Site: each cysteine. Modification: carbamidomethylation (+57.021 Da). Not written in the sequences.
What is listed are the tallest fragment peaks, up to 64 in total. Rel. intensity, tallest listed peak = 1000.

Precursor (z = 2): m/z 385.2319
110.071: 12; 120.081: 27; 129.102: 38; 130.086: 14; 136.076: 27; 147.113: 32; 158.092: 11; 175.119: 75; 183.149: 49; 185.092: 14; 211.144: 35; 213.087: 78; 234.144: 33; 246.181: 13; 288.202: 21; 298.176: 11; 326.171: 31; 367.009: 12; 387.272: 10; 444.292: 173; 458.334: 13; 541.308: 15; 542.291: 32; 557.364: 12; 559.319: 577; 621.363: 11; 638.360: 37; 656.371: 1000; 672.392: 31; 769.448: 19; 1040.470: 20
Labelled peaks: 158.092 -> y1-NH3, 175.119 -> y1, 183.149 -> a2, 185.092 -> int PN[Deamidated]-CO, 211.144 -> b2, 213.087 -> int PN[Deamidated], 288.202 -> y2, 298.176 -> a3, 326.171 -> b3, 387.272 -> y3, 444.292 -> y4, 542.291 -> y5-NH3, 559.319 -> y5, 656.371 -> y6
Ranked matches:
1. LPN[Deamidated]GVLR [99%]
Elemental formula: C34H60N10O10
Precursor mass error: -0.2 ppm
Intensity explained: 85%
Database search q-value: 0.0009
Stretches of unproven order: none

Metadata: Proteolytic enzyme: trypsin. Instrument used: Orbitrap Fusion Lumos. Peaks come from MaxQuant's processed lists, in which most multiply charged fragments are given as 1+.